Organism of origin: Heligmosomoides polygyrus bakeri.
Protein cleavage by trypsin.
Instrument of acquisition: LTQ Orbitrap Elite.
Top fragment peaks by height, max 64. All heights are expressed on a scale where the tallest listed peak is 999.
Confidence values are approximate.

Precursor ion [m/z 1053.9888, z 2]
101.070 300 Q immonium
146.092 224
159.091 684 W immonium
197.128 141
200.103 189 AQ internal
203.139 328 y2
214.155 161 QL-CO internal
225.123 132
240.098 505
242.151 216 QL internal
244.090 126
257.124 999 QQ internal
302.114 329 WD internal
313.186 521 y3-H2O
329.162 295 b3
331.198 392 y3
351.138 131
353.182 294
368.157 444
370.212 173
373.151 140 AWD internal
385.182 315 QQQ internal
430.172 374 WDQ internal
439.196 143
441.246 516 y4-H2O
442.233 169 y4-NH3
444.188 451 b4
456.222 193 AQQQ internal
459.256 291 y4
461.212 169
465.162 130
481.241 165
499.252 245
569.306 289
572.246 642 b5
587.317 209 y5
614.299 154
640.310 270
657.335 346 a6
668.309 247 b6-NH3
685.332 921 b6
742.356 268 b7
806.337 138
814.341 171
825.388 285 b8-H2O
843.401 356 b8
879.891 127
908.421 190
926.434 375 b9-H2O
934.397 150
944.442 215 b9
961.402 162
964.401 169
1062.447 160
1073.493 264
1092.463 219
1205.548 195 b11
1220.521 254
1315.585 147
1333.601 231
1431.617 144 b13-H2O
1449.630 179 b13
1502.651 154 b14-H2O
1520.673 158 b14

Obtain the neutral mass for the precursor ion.
2105.963 Da, calculated as (m/z − 1.00728) × 2.

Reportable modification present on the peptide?
The answer is no.

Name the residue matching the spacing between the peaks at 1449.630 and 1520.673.
gap=71.043; residue=alanine (A); residue mass=71.037

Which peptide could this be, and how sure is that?
AAWDQLGTTFNDEAQQQLA - near certain, 99%

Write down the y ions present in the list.
y2, y3, y4 and y5.